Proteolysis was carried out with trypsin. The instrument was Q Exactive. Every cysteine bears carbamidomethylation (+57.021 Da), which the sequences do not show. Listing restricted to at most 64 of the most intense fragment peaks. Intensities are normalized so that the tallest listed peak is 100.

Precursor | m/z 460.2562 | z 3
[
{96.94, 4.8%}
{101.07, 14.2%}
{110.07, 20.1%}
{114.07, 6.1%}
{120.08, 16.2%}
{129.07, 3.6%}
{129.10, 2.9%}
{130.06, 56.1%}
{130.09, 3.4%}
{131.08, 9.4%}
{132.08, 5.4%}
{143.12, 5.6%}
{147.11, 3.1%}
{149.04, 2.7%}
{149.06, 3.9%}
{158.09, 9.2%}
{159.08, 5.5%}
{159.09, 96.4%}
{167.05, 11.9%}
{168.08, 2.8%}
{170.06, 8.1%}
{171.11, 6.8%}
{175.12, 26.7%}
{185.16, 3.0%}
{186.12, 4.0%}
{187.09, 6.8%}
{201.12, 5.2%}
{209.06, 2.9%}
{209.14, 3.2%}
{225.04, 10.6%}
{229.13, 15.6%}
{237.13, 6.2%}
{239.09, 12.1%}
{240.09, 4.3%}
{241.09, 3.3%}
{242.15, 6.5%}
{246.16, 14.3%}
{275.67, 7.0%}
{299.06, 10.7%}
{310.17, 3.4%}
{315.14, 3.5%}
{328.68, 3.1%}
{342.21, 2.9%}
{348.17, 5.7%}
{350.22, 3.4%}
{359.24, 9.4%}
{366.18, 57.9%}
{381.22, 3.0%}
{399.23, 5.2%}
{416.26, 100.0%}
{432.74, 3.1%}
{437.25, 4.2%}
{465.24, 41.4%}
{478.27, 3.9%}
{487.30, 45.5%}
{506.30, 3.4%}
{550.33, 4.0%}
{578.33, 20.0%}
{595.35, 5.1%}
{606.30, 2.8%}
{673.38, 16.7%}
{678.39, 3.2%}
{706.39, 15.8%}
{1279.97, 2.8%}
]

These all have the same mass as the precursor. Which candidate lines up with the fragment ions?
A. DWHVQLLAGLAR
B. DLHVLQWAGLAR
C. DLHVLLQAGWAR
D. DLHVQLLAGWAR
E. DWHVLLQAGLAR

The answer is B, DLHVLQWAGLAR. Match counts for b and y ions: 5 for A, 10 for B, 5 for C, 6 for D and 5 for E.

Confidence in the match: 0.99
Explained peaks: {"175.12": "y_1", "246.16": "y_2", "359.24": "y_3", "416.26": "y_4", "487.30": "y_5", "673.38": "y_6", "366.18": "b_3", "465.24": "b_4", "578.33": "b_5", "706.39": "b_6", "158.09": "y_1-17", "229.13": "y_2-17", "342.21": "y_3-17", "399.23": "y_4-17", "328.68": "y_6-17^2+", "348.17": "b_3-18", "201.12": "a_2", "437.25": "a_4", "550.33": "a_5", "678.39": "a_6", "129.07": "internal-AG", "143.12": "internal-GL-28", "171.11": "internal-GL", "209.14": "internal-HV-28", "237.13": "internal-HV", "242.15": "internal-LQ", "315.14": "internal-QW", "350.22": "internal-LHV", "478.27": "internal-HVLQ", "101.07": "imm(Q)", "110.07": "imm(H)", "159.09": "imm(W)"}